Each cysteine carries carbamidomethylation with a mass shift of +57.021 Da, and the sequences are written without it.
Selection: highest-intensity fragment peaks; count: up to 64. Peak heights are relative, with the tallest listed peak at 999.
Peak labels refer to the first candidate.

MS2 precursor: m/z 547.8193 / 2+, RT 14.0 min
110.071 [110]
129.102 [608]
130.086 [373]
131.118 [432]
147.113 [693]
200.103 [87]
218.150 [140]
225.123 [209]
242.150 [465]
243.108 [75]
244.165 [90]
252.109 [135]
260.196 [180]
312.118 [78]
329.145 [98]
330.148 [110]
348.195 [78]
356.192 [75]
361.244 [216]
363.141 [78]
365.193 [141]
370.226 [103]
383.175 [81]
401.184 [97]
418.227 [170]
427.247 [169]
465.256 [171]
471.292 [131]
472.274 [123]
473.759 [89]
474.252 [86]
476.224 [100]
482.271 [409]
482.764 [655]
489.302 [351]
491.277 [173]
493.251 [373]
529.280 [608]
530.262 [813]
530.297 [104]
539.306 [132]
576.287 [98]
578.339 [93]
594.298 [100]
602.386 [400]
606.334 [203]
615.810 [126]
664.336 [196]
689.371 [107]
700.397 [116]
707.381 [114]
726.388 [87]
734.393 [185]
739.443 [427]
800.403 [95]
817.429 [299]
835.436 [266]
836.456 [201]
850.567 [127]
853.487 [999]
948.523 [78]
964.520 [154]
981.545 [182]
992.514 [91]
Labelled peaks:
y1 +K 147.113
y2 +L 260.196
y3 +T 361.244
y4 +Q 489.302
y5 +I 602.386
y6 +H 739.443
y6^2 370.226
y7 +N 853.487
y7^2 427.247
y8 +Q 981.545
y8^2 491.277
b2 +IQ 242.150
b3 +N 356.192
b4 +H 493.251
b5 +I 606.334
b6 +Q 734.393
b7 +T 835.436
b7^2 418.227
b8 +L 948.523
y1-H2O 129.102
y1-NH3 130.086
y4-H2O 471.292
y4-NH3 472.274
y7-NH3 836.456
y8-NH3 964.520
y8-H2O^2 482.271
y8-NH3^2 482.764
b2-NH3 225.123
b4-NH3 476.224
b7-H2O 817.429
a4 465.256
a5 578.339
precursor-NH3^2 539.306
internal QN 243.108
internal NH 252.109
internal NHI 365.193
immonium H 110.071
Peptide call: IQNHIQTLK
How sure: 0.99
Could also be: n/a
Calculated monoisotopic mass: 1093.6244 Da
Bonds covered: 8 of 8
Protein match: Dystrophin (DMD, P11532)
Protein positions: 1053-1061
Protein's organism: Homo sapiens
Order not fixed by the main ion series: none

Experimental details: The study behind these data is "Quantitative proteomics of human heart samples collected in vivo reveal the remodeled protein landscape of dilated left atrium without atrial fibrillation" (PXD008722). The sample was sourced from Homo sapiens. Experimental condition: material: right atrium biopsy; clinical group: mitral valve regurgitation; fraction: 3. Enzyme: trypsin. Which instrument and fragmentation? Q Exactive and HCD.